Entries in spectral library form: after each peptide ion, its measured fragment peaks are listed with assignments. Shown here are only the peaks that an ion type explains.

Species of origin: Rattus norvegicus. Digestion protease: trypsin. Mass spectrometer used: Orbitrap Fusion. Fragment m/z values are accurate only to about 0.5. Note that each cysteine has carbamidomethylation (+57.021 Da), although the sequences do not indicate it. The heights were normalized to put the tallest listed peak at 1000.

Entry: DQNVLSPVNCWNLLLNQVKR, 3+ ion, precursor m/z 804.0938
159.01 245 = imm(W)
175.11 233 = y1+
226.10 340 = b2-H2O+
227.11 358 = b2-NH3+
244.08 1000 = b2+
341.14 213 = b3-NH3+
358.21 603 = b3+
530.31 314 = y4+
549.40 191 = y9++
644.29 156 = y5+
657.49 166 = b11++ or b6+
757.47 309 = y6+
779.36 187 = y12++
870.62 353 = y7+
877.53 164 = y14++
921.11 180 = y15++
983.67 245 = y8+
1097.79 488 = y9+
1283.85 277 = y10+
1284.74 178 = y10+ M+1
Chance of being right: 99%

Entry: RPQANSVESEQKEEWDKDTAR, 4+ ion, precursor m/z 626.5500
129.11 954 = a1+
159.05 424 = imm(W)
175.10 401 = y1+
254.10 319 = b2+
295.81 195 = y5++
327.84 485 = b6++
347.14 769 = y3+
364.23 659 = b3-H2O+
453.22 279 = b4+
462.20 397 = y4+
567.28 572 = b5+
568.31 216 = b5+ M+1
590.36 584 = y5+
591.36 286 = y5+ M+1
636.27 260 = b6-H2O+
639.46 221 = y10++
654.29 1000 = b6+
655.18 386 = b6+ M+1
705.34 316 = y6+
753.37 247 = b7+
811.57 382 = y13++
875.73 231 = y14++
891.41 304 = y7+
1020.43 363 = y8+
1116.60 240 = y19-H2O++
1149.47 477 = y9+
1150.48 290 = y9+ M+1
Chance of being right: 99%

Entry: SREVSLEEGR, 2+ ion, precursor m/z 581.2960
157.20 111 = y1-H2O+
158.09 189 = y1-NH3+
175.12 1000 = y1+
215.13 137 = y2-NH3+
227.14 288 = b2-NH3+
232.16 266 = y2+
244.17 199 = b2+
356.25 193 = b3-NH3+
361.22 173 = y3+
455.28 128 = b4-NH3+
559.33 119 = b5+
690.36 201 = y6+
789.51 181 = y7+
801.45 239 = b7+
802.39 125 = b7+ M+1
902.57 142 = a8+
918.49 189 = y8+
919.59 120 = y8+ M+1
Chance of being right: 99%

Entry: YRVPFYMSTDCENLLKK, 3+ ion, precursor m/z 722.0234
129.16 395 = y1-H2O+
136.10 1000 = imm(Y)
147.17 280 = y1+
275.26 234 = y2+
292.15 229 = a2+
320.21 231 = b2+
388.25 159 = y3+
419.23 265 = b3+
510.23 131 = y8++
615.51 161 = y5+
635.43 295 = a5+
663.42 764 = b5+
664.32 171 = b5+ M+1
744.43 137 = y6+
798.48 340 = a6+
826.45 503 = b6+
827.52 227 = b6+ M+1
904.47 109 = y7+
929.54 100 = a7+
957.57 221 = b7+
1019.57 147 = y8+
1044.44 98 = b8+
1207.62 235 = y10+
Chance of being right: 99%